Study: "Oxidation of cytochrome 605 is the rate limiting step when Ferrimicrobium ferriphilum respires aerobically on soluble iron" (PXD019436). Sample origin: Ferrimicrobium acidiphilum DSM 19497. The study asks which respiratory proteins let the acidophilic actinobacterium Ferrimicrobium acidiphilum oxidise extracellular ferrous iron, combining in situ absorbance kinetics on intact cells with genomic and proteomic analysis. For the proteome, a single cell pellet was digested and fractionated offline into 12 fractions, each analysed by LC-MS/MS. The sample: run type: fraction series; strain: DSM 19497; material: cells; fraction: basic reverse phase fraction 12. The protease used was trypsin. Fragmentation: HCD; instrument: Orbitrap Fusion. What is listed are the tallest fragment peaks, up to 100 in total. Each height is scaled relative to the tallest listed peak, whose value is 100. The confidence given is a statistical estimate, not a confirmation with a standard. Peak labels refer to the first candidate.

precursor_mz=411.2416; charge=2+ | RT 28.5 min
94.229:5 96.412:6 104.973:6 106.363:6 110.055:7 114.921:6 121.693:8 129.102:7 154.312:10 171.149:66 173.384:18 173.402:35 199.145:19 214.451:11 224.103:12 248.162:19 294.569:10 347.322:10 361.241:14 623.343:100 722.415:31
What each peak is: 623.343 = y5, 171.149 = a2, 722.415 = y6, 248.162 = y2, 199.145 = b2, 129.102 = y1-18
Matches:
1) VVFDLTK - 99%
Formula: C39H64N8O11
Monoisotopic mass: 820.4695 Da
Precursor mass error: -1.0 ppm
Intensity explained: 60%
Protein match: D-arabitol-phosphate dehydrogenase (FEAC_14390, A0A0D8FX06)
Residues: 393-399
Protein's organism: Ferrimicrobium acidiphilum